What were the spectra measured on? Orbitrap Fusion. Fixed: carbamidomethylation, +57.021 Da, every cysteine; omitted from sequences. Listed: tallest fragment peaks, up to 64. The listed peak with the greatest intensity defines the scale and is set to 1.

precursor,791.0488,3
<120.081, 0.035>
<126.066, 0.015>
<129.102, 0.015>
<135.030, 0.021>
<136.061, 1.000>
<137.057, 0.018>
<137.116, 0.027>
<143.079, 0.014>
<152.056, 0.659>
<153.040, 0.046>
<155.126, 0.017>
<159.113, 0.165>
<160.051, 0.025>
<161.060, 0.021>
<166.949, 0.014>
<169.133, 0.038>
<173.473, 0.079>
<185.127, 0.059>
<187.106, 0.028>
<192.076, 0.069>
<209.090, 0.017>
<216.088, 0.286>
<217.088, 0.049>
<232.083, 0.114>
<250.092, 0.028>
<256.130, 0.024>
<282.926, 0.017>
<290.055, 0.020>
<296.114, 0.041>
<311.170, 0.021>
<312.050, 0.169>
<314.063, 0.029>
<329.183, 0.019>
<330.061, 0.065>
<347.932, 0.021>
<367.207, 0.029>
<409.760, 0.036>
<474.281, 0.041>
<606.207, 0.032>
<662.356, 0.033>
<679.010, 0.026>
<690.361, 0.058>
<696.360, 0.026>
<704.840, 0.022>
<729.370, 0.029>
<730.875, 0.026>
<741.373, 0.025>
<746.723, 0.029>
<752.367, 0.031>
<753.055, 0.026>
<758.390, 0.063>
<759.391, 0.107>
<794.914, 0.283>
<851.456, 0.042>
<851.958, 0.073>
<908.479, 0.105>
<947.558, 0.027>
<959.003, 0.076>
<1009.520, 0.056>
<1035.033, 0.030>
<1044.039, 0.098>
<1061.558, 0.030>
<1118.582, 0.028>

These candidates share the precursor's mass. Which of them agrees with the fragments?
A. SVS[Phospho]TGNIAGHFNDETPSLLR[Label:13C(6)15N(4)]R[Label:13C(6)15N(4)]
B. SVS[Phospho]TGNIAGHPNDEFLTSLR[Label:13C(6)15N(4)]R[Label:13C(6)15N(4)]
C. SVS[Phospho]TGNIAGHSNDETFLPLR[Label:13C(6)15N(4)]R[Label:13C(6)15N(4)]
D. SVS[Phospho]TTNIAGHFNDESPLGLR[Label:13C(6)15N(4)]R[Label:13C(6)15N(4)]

D
Looking at matched b and y ions, we get 4 for A, 4 for B, 4 for C and 13 for D.

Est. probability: 0.95
Explained peaks: 185.127 is y1, 409.760 is y7^2, 947.558 is y8, 474.281 is y8^2, 662.356 is y11^2, 730.875 is y12^2, 759.391 is y13^2, 794.914 is y14^2, 851.456 is y15^2, 908.479 is y16^2, 959.003 is y17^2, 1009.520 is y18^2, 187.106 is b2, 1044.039 is y19-98^2, 256.130 is b3-98, 159.113 is a2, 758.390 is prec-98^3, 311.170 is int(TNI-18), 329.183 is int(TNI), 120.081 is imm F, 851.958 is y15^2 13C